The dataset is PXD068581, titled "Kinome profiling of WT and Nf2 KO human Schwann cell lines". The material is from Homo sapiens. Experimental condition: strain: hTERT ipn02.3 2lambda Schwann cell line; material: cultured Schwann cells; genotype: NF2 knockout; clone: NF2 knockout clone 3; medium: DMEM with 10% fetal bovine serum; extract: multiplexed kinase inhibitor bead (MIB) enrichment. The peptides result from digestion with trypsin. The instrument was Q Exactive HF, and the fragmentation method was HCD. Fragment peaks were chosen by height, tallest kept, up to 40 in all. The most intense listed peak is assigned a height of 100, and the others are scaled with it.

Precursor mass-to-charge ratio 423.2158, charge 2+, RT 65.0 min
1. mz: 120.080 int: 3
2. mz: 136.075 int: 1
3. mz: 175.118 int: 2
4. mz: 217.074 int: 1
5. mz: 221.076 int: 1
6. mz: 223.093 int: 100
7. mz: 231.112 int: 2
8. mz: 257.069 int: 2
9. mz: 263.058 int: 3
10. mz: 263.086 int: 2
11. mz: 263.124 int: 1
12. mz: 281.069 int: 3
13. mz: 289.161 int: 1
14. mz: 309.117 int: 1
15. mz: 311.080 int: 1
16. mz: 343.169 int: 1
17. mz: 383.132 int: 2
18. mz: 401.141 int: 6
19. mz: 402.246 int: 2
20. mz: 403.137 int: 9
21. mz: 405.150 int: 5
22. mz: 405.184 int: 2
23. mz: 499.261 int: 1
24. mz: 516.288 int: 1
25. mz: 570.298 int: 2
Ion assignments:
- 120.080: immonium F
- 175.118: y1+
- 231.112: a2+
- 289.161: y2+
- 402.246: y3+
- 499.261: y4-NH3+
- 516.288: y4+
- 570.298: y5-NH3+
Possible peptides:
- [-17.0265]-QFANLNR: 0.90
Theoretical neutral mass: 844.4192 Da
Precursor error: -2.5 ppm
Organism: Homo sapiens